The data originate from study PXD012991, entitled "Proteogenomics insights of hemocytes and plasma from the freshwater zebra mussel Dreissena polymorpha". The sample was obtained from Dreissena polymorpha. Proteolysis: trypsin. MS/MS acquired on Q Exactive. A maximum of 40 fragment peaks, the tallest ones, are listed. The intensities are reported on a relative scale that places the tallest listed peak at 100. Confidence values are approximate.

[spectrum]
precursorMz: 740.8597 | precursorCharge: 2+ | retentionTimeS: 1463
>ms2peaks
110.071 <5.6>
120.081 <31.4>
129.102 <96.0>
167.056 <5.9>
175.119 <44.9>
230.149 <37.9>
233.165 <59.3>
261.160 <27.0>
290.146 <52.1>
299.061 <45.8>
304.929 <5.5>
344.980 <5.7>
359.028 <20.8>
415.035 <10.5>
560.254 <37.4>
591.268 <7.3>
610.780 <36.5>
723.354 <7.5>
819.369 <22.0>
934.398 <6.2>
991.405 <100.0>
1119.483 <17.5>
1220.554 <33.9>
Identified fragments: 175.119 = y1 +R, 290.146 = y2 +D, 591.268 = y5 +SVD, 819.369 = y7 +NN, 934.398 = y8 +D, 991.405 = y9 +G, 1119.483 = y10 +K, 560.254 = y10^2, 1220.554 = y11 +T, 610.780 = y11^2, 261.160 = b2 +FL, 233.165 = a2, 230.149 = internal-TK, 120.081 = immonium F
Best hit: FLTKGDNNSVDDR, 0.90
PTMs: none
Chemical formula: C61H97N19O24
Mass error: +6.4 ppm
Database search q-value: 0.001
Protein match: Signal peptidase complex catalytic subunit SEC11 (DPMN_089316, A0A9D4QXB6)
Species: Dreissena polymorpha
Precursor neutral mass: 1479.705 Da
Order not fixed by the main ion series: F1-L2, S9-D11